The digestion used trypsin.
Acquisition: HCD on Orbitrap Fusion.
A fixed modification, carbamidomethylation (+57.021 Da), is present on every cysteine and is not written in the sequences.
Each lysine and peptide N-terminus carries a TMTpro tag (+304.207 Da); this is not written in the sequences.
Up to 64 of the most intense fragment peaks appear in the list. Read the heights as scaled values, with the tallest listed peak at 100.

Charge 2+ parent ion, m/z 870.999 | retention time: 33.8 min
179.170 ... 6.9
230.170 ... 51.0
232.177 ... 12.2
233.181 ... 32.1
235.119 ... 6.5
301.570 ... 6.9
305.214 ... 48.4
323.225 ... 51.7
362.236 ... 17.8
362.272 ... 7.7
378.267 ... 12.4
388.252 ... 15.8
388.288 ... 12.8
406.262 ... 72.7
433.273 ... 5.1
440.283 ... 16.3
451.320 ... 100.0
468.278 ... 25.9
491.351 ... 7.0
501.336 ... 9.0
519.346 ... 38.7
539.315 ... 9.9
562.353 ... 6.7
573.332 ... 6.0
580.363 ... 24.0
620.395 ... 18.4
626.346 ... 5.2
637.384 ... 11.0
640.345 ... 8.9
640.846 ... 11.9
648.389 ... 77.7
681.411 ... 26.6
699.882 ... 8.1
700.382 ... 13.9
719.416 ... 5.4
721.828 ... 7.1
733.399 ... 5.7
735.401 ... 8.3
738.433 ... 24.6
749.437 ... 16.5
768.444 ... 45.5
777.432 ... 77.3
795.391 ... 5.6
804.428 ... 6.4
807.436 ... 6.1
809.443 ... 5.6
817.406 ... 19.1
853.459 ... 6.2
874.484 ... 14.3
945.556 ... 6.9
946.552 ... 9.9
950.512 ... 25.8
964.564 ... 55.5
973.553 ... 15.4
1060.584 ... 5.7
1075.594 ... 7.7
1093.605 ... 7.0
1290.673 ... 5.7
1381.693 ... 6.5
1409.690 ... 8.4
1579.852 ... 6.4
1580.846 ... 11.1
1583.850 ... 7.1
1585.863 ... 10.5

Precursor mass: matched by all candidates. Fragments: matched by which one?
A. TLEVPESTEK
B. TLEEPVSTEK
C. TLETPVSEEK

(B)
Counting the matched b and y ions gives 11 for A, 14 for B and 9 for C.

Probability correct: 99%
Assigned peaks: y1 = 451.320, b3 = 648.389, b4 = 777.432, b1 = 406.262, y6 = 964.564, whole tag = 305.214, y4 = 768.444, b2 = 519.346, y3 = 681.411, y2 = 580.363, a3 = 620.395, a4 = 749.437, b6 = 973.553, b5 = 874.484, a1 = 378.267, y6-H2O = 946.552, b2-H2O = 501.336, y7-H2O = 1075.594, a2 = 491.351, y7 = 1093.605, a6 = 945.556, y2-H2O = 562.353, b7 = 1060.584, b9 = 1290.673